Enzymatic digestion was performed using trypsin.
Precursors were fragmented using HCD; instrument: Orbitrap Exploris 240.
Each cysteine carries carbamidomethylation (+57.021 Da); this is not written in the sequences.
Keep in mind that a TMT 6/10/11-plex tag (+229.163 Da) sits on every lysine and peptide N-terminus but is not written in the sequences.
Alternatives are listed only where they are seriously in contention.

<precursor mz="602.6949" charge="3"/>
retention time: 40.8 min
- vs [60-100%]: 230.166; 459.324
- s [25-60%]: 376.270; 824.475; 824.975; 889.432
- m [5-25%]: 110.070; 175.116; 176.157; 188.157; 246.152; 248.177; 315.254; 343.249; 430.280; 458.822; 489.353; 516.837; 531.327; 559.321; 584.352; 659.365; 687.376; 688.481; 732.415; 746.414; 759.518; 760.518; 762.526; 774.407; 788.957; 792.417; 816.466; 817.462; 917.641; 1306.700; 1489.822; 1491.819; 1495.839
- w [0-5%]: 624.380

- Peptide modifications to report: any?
  No modifications to list.

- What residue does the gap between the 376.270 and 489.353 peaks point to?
  The spacing of 113.083 matches leucine or isoleucine (L/I), whose residue mass is 113.084.

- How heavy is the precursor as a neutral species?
  (m/z − 1.00728) × 3 = 1805.063 Da.

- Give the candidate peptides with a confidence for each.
  ISEQSDAKLK, 99%

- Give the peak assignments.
  - 459.324: y4^2
- 230.166: cleaved tag
- 889.432: b6
- 376.270: y1
- 732.415: y9^2
- 343.249: b1
- 315.254: a1
- 559.321: b3
- 489.353: y2
- 687.376: b4
- 774.407: b5
- 430.280: b2
- 516.837: y5^2
- 917.641: y4
- 531.327: a3
- 659.365: b8^2
- 746.414: a5
- 624.380: y7^2

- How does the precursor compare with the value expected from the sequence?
  Compared with the calculated m/z (602.7028), the error amounts to -13.2 ppm.

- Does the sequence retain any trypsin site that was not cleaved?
  Missed after K8; count 1.